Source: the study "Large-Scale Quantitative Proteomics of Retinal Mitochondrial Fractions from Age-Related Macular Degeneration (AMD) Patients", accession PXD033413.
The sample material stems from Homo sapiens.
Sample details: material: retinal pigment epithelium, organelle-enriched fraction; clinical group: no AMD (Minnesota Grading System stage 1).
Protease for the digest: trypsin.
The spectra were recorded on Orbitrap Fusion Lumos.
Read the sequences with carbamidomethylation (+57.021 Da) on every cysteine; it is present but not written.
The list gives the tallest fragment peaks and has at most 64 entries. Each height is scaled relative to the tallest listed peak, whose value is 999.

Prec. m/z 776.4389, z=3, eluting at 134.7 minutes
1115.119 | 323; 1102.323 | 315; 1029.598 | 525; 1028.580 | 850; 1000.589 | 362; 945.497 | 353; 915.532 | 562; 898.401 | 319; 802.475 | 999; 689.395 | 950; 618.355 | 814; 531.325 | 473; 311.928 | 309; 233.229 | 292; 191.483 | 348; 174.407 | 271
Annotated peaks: {"802.475": "y8+", "689.395": "y7+", "1028.580": "b10+", "618.355": "y6+", "531.325": "y5+", "1000.589": "a10+"}
Likeliest peptide: LSFSGLRAPVPASELLASGVLSR
Probability: 60%
Lower-ranked matches: something unlisted (40%)